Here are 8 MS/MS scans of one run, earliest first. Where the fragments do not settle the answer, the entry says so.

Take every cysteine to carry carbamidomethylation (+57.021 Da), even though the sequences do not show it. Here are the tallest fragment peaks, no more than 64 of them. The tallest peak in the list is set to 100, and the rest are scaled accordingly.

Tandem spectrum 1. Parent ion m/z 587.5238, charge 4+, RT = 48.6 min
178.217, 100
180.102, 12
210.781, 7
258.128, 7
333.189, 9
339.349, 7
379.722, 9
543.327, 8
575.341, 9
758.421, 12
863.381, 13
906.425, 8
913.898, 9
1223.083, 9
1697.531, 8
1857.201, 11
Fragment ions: 333.19 = y3; 863.38 = y15(2+); 913.90 = y16(2+)
Top hit: IM[Oxidation]LFTNEDNPHGNDSAK[GG]ASR
P(correct): 60%

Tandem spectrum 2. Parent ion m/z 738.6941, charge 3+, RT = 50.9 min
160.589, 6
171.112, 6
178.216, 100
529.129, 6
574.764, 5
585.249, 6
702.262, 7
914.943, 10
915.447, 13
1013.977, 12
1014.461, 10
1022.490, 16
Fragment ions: 171.11 = b2; 914.94 = y14(2+); 915.45 = y7; 1013.98 = y16-NH3(2+); 1022.49 = y16(2+)
Top hit: GLNTDELGQK[GG]EEAKNYYK
P(correct): 50%
Alternatives: GLNTDELGQKEEAK[GG]NYYK, probability 10%
The peaks do not settle the modification site.

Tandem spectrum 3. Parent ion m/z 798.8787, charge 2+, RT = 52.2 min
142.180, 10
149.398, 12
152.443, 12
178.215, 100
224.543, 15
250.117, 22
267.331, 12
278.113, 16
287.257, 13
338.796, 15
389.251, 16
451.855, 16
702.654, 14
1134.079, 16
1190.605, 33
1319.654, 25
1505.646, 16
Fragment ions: 250.12 = a2; 278.11 = b2; 389.25 = y3; 1190.61 = y9; 1319.65 = y10
Top hit: NYEDEDSLK[GG]TLR
P(correct): 90%
Modified residues: a diglycine remnant of ubiquitin on K9
Formula: C66H105N19O27
Calculated mass: 1595.7427 Da
Error: +0.1 ppm
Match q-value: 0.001
Protein: DNA topoisomerase 2-alpha (TOP2A, P11388)
Position in protein: 521-532

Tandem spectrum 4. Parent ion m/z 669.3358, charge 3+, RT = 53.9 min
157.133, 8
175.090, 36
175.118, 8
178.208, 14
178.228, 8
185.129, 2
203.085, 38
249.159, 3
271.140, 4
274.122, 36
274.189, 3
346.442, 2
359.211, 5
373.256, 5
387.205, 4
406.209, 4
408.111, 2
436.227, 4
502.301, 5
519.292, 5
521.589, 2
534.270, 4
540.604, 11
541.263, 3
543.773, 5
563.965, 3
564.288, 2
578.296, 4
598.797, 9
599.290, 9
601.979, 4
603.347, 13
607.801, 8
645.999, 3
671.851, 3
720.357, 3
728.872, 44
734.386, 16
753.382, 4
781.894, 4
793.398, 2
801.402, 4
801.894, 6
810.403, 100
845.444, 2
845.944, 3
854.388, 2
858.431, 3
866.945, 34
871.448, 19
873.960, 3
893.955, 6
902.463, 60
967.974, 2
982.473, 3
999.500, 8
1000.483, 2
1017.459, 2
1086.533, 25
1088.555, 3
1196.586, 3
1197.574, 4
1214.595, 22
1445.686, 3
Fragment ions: 157.13 = AI-CO internal; 175.09 = a2; 175.12 = y1; 185.13 = AI internal; 203.09 = b2; 274.12 = b3; 274.19 = y2; 359.21 = a4; 373.26 = y3; 387.21 = b4; 406.21 = YK[GG] internal; 436.23 = y7(2+); 502.30 = y4; 519.29 = IYK[GG] internal; 534.27 = YK[GG]Q internal; 543.77 = y9(2+); 578.30 = y13(3+); 598.80 = y10-H2O(2+); 599.29 = y10-NH3(2+); 601.98 = y14(3+); 603.35 = y5; 607.80 = y10(2+); 720.36 = y11-NH3(2+); 728.87 = y11(2+); 734.39 = y6; 801.40 = y12-H2O(2+); 801.89 = y12-NH3(2+); 810.40 = y12(2+); 858.43 = y13-NH3(2+); 866.95 = y13(2+); 871.45 = y7; 893.96 = y14-NH3(2+); 902.46 = y14(2+); 967.97 = y15(2+); 982.47 = y8-NH3; 999.50 = y8; 1086.53 = y9; 1196.59 = y10-H2O; 1197.57 = y10-NH3; 1214.60 = y10
Top hit: AMAIYK[GG]QSQHMTEVVR
P(correct): 99%
Modified residues: a diglycine remnant of ubiquitin on K6
Formula: C85H140N26O26S2
Calculated mass: 2004.9874 Da
Error: -0.9 ppm
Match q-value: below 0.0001
Protein: Cellular tumor antigen p53 (TP53, P04637)
Position in protein: 159-174

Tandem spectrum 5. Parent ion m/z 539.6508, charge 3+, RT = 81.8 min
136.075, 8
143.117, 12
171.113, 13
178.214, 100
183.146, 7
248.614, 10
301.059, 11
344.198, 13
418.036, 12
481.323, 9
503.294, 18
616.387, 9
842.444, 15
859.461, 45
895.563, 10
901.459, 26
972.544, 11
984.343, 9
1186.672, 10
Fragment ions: 143.12 = a2; 171.11 = b2; 503.29 = y3; 616.39 = y4; 842.44 = y6-NH3; 859.46 = y6; 972.54 = y7; 1186.67 = y9
Top hit: VAIFTLINEINK[GG]K
P(correct): 95%
Modified residues: a diglycine remnant of ubiquitin on K12
Formula: C74H125N19O21
Calculated mass: 1615.9297 Da
Error: +0.5 ppm
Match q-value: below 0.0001
Protein: E3 ubiquitin-protein ligase TRIM33 (TRIM33, Q9UPN9)
Position in protein: 364-376

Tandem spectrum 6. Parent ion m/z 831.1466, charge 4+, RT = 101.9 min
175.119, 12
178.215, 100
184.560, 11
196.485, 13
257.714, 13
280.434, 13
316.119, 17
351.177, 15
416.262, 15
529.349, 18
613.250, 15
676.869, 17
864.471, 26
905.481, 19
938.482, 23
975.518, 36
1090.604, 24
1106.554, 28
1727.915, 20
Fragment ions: 175.12 = y1; 416.26 = y3; 529.35 = y4; 938.48 = y15(2+); 975.52 = y8; 1106.55 = y9
Top hit: MATVWDEAEQDGIGEEVLK[GG]MSTEEIIQR
P(correct): 60%

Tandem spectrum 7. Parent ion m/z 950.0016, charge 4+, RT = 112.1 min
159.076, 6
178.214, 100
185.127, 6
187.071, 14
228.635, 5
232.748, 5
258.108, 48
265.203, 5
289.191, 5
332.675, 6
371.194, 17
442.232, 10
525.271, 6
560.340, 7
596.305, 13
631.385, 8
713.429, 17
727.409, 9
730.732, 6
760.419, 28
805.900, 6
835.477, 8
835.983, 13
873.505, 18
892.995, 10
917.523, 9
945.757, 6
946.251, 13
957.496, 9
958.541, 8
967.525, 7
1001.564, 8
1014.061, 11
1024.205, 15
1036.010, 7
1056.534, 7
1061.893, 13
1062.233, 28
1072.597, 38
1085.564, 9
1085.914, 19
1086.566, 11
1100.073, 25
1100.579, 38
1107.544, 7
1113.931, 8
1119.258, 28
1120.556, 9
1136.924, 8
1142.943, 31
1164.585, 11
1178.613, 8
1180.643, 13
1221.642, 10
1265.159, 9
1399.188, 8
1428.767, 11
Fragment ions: 159.08 = a2; 185.13 = AL internal; 187.07 = b2; 258.11 = b3; 289.19 = y3; 371.19 = b4; 442.23 = b5; 525.27 = b6-H2O; 560.34 = y6; 596.31 = b7-H2O; 631.39 = y7; 727.41 = b8; 760.42 = y8; 835.48 = y16(2+); 835.98 = y16(2+) isotope; 873.51 = y9; 893.00 = y17(2+); 945.76 = p-NH3(4+); 957.50 = y18(2+); 1001.56 = y10; 1014.06 = y19(2+); 1024.21 = y28(3+); 1061.89 = y29(3+); 1062.23 = y29(3+) isotope; 1072.60 = y11; 1085.56 = y30(3+); 1100.07 = y21(2+); 1100.58 = y21(2+) isotope; 1119.26 = y31(3+); 1142.94 = y32(3+); 1164.59 = y22(2+); 1180.64 = y33(3+); 1428.77 = y14
Top hit: DAALATALGDK[GG]KSLEGDLEDLKDQIAQLEASLAAAK
P(correct): 50%
Alternatives: DAALATALGDKK[GG]SLEGDLEDLKDQIAQLEASLAAAK, probability 45%
The peaks do not settle the modification site.
Protein: Lamin-B1 (LMNB1, P20700)
Position in protein: 146-181

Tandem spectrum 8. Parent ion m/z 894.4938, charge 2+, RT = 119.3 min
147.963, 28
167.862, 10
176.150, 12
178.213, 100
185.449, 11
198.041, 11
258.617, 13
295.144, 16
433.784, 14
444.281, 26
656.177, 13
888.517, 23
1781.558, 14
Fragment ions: 295.14 = b2; 444.28 = y4; 888.52 = y8
Top hit: FFMLLTFPLSFPISK
P(correct): 60%

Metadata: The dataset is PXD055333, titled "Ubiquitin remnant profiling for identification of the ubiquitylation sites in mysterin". Organism(s): Homo sapiens. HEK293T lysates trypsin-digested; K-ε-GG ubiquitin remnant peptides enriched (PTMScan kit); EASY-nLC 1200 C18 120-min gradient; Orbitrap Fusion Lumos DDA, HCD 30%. Experimental condition: strain: HEK293T; material: cells; genotype: mysterin RING finger mutant (H4014N) overexpression; extract: K-ε-GG ubiquitin remnant peptide enrichment. Proteins were cut into peptides with trypsin. The spectra come from Orbitrap Fusion Lumos, and fragmentation was by HCD.